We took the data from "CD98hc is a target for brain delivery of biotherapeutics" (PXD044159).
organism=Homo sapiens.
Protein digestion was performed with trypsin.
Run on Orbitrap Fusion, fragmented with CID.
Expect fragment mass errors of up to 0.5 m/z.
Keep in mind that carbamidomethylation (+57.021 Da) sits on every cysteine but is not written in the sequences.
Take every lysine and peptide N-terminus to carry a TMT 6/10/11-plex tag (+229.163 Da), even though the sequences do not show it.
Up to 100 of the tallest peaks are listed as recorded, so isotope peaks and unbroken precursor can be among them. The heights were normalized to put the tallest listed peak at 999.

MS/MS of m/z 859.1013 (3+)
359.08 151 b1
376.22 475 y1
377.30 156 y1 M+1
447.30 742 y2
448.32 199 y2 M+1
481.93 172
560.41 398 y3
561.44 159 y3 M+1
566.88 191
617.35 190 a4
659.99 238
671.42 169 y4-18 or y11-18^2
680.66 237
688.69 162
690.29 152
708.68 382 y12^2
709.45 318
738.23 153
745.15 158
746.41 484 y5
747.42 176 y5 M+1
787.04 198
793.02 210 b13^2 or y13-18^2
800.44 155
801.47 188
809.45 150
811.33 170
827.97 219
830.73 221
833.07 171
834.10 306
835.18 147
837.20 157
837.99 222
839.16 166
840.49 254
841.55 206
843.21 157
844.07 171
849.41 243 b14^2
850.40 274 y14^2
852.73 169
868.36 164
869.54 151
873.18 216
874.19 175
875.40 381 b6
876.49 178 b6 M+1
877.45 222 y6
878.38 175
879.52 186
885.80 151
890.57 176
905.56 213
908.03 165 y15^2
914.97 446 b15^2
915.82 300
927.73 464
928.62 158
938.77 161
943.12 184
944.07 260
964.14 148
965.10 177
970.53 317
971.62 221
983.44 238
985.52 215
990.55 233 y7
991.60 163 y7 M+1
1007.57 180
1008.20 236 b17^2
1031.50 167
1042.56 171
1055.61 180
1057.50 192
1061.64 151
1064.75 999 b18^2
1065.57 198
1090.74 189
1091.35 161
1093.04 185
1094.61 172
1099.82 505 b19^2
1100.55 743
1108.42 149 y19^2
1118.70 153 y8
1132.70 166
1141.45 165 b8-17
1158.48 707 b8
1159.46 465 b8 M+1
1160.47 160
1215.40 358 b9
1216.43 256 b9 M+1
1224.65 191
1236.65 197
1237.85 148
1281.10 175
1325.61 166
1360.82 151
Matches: {"EATNDDPWGPSGQLMGEIAK at M+1": "fairly high"}
Elemental formula: C106[13C]8H178N26[15N]2O37S; Theoretical neutral mass: 2573.2837 Da; Share of listed intensity explained: 43%; Backbone bonds with an ion: 12 of 19; From protein: Clathrin interactor 1 (CLINT1, Q14677); Residues: 30-49; Stretches of unproven order: A2-D5, P7-W8, P10-G12, G16-E17